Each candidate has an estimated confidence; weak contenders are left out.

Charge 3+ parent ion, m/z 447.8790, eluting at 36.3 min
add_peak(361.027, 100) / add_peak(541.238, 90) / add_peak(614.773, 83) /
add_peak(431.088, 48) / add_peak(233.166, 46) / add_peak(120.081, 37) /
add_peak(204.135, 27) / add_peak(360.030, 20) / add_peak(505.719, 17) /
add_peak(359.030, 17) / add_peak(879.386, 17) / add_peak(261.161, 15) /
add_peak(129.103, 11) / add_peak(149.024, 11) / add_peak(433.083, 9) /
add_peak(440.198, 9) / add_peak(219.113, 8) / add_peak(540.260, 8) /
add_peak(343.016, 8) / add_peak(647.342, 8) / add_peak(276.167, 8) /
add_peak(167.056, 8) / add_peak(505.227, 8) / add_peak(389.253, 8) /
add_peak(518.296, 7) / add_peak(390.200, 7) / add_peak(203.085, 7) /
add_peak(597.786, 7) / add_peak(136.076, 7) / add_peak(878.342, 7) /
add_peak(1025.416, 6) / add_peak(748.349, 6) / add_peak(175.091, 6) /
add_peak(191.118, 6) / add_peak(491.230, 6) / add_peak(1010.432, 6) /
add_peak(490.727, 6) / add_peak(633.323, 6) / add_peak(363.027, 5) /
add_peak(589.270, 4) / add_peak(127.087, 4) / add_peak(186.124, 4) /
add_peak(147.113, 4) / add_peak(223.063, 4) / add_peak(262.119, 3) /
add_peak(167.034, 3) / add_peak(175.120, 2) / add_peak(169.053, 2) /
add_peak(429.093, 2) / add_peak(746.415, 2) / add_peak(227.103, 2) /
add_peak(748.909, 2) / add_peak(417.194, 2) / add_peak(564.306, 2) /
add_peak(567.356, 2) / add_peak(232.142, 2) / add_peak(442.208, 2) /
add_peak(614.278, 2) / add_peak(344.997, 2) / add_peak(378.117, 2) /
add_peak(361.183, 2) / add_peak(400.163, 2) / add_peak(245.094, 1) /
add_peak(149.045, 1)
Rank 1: IFAMMDKN[Deamidated]ADGK
Reliability: very high, 99%
Competing matches: none close
Modifications: deamidation on N8 | Formula: C57H92N14O19S2 | Error: +3.5 ppm | Bond coverage: 10 of 11 | Organism: Homo sapiens | Observed mass: 1340.615 Da | Stretches of unproven order: A9-D10
Peak assignments: 147.113 -> y(1), 204.135 -> y(2), 390.200 -> y(4), 505.227 -> y(5), 633.323 -> y(6), 748.349 -> y(7), 879.386 -> y(8), 440.198 -> y(8)²⁺, 1010.432 -> y(9), 505.719 -> y(9)²⁺, 541.238 -> y(10)²⁺, 614.773 -> y(11)²⁺, 261.161 -> b(2), 129.103 -> y(1)-H2O, 186.124 -> y(2)-H2O, 233.166 -> a(2), 442.208 -> p-NH3³⁺, 175.091 -> internal AM-CO, 191.118 -> internal FA-CO, 203.085 -> internal AM, 219.113 -> internal FA, 378.117 -> internal MMD, 120.081 -> immonium F

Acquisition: Derived from Homo sapiens. The sample was digested using trypsin. Fragment ions were generated by HCD.